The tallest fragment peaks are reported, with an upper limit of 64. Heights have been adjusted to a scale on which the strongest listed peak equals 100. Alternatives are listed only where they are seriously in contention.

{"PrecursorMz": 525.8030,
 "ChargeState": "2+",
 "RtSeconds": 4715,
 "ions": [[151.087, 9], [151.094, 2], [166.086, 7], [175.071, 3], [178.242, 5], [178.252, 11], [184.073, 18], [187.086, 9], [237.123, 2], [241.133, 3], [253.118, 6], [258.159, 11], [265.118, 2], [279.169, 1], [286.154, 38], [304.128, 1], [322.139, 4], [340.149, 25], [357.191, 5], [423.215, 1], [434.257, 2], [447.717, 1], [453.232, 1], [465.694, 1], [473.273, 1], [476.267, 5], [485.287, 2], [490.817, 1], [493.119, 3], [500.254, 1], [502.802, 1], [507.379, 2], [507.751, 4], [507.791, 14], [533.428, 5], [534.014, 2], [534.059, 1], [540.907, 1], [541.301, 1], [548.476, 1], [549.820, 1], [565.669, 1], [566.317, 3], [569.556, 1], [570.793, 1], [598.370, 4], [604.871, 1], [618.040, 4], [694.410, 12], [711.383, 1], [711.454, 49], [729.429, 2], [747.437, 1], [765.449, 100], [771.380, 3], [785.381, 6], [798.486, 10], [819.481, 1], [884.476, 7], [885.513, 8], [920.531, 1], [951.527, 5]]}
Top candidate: VWAKILSSF, probability 99%
Formula: C52H79N11O12
Monoisotopic mass: 1049.5910 Da
Share of listed intensity explained: 68%
Bonds covered: 8 of 8
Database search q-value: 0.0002
Fragment annotation: 166.086: y1 | 175.071: int(SS) | 253.118: y2 | 258.159: a2 | 286.154: b2 | 322.139: y3-H2O | 340.149: y3 | 357.191: b3 | 434.257: b8-H2O(2+) | 453.232: y4 | 476.267: y8(2+) | 485.287: b4 | 566.317: y5 | 598.370: b5 | 694.410: y6 | 711.454: b6 | 747.437: y7-H2O | 765.449: y7 | 798.486: b7 | 885.513: b8 | 951.527: y8

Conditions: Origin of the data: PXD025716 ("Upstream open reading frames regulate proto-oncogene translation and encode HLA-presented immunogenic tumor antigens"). Species: Homo sapiens. Experimental condition: material: CD34-enriched hematopoietic progenitor cells from mobilized blood; clinical group: benign (no hematological malignancy); extract: HLA class I peptides (W6/32 immunoaffinity); method: nano-LC-MS/MS, Orbitrap Fusion Lumos, CID, positive. These peptides were analyzed without prior protease digestion. Fragmented using CID.